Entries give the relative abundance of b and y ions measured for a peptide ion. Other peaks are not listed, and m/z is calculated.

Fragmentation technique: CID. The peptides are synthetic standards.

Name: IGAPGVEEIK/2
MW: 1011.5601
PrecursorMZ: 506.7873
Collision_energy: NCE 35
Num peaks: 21
147.11 4 y1
171.11 170 b2
242.15 266 b3
260.20 77 y2
337.69 4 y6++
339.20 16 b4
386.22 869 y7++
389.24 16 y3
396.22 7 b5
421.73 455 y8++
450.25 10 y9++
495.29 38 b6
518.28 52 y4
617.35 16 y5
624.34 14 b7
674.37 81 y6
753.38 69 b8
771.42 999 y7
842.46 107 y8
866.46 34 b9
899.48 191 y9

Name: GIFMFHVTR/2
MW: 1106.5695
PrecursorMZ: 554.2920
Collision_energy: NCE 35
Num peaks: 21
171.11 17 b2
175.12 22 y1
256.65 17 y4++
276.17 94 y2
318.18 154 b3
330.18 47 y5++
367.18 6 b6++
375.24 101 y3
395.71 92 y6++
416.71 5 b7++
449.22 42 b4
467.24 8 b8++
469.24 999 y7++
512.29 318 y4
596.29 53 b5
659.36 424 y5
733.35 68 b6
790.40 235 y6
832.42 98 b7
933.47 35 b8
937.47 178 y7

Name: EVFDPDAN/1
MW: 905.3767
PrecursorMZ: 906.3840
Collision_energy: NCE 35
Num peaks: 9
319.12 3 y3
416.18 592 y4
491.21 29 b4
531.20 248 y5
588.27 13 b5
678.27 263 y6
703.29 72 b6
774.33 999 b7
777.34 21 y7

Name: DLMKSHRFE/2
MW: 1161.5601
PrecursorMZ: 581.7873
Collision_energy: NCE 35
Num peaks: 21
229.12 228 b2
288.15 10 b5++
294.65 12 y4++
295.13 180 y2
338.16 20 y5++
360.16 17 b3
402.21 15 y6++
451.23 68 y3
467.73 283 y7++
488.25 42 b4
508.26 999 b8++
524.27 715 y8++
575.29 3 b5
588.29 10 y4
675.32 87 y5
712.34 13 b6
803.42 86 y6
868.45 54 b7
934.46 133 y7
1015.51 521 b8
1047.54 1 y8